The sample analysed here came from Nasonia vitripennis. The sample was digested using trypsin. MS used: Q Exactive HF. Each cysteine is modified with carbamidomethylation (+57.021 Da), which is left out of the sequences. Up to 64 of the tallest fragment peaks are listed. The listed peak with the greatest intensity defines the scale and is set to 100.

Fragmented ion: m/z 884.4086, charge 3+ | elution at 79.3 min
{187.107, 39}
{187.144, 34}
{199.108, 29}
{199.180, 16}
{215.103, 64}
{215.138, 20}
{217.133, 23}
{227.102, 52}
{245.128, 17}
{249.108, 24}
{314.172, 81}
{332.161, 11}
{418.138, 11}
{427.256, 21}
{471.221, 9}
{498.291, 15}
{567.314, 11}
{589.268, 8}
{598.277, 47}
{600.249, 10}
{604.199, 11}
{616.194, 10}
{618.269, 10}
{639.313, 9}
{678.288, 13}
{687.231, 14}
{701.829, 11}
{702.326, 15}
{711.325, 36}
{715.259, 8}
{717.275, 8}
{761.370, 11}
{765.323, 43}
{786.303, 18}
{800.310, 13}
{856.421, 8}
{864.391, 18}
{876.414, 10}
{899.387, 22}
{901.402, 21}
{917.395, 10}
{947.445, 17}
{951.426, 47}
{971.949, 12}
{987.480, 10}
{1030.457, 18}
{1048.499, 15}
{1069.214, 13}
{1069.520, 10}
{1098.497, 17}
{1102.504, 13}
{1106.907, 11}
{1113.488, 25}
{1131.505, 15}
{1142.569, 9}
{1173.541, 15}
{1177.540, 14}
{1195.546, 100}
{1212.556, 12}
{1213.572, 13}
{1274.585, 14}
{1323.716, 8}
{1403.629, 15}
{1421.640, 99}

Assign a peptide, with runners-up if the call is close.
* DVVIADCGAETVPEPFSVSKDDATE | 0.99

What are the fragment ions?
187.107: a2
199.108: int. PE-CO
215.103: b2
217.133: int. PF-CO
227.102: int. PE
245.128: int. PF
249.108: y2
314.172: b3
332.161: int. PFS
418.138: int. CGAE
427.256: b4
471.221: int. PEPF
498.291: b5
589.268: y11-H2O++
598.277: y11++
678.288: y6
702.326: y13-H2O++
711.325: y13++
765.323: y7
864.391: y8
901.402: b9
951.426: y9
1030.457: b10
1098.497: y10
1113.488: b11-H2O
1131.505: b11
1177.540: y11-H2O
1195.546: y11
1212.556: b12-H2O
1403.629: y13-H2O
1421.640: y13

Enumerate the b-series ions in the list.
b2, b3, b4, b5, b9, b10 and b11.

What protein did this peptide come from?
Peptidyl-prolyl cis-trans isomerase (A0A7M7GIP1), residues 184 to 208.